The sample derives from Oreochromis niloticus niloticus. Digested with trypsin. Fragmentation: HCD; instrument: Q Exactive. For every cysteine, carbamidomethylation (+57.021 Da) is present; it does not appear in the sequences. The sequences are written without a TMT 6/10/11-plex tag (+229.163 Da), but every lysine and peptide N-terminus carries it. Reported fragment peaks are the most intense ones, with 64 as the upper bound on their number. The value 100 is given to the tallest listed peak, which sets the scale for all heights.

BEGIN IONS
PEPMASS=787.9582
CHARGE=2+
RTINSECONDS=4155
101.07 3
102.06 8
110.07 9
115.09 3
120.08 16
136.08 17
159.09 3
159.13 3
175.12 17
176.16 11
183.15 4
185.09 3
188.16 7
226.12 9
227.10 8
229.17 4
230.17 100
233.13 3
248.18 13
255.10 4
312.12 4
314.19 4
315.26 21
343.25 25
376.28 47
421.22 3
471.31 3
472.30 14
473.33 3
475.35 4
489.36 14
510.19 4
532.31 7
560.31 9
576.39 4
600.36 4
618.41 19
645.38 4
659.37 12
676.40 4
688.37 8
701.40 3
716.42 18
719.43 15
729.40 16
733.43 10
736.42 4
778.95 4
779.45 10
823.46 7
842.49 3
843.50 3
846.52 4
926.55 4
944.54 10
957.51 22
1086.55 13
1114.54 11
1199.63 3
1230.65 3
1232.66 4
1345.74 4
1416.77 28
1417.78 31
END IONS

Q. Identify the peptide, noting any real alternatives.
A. LEQEIDELK, probability 99%

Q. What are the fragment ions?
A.
376.28  y1
489.36  y2
618.41  y3
733.43  y4
846.52  y5
1232.66  y8
343.25  b1
472.30  b2
600.36  b3
729.40  b4
842.49  b5
957.51  b6
1086.55  b7
1199.63  b8
315.26  a1
701.40  a4
778.95  p-H2O^2+
779.45  p-NH3^2+
101.07  immonium Q
102.06  immonium E
230.17  intact tag
843.50  b5 isotope

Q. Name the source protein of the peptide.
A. FinTRIM family, member 82 (ftr82, A0A669CW45), residues 279 to 287.

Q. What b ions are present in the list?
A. b1, b2, b3, b4, b5, b6, b7 and b8.

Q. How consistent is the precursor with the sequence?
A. The error is +3.1 ppm, given a calculated m/z of 787.9557.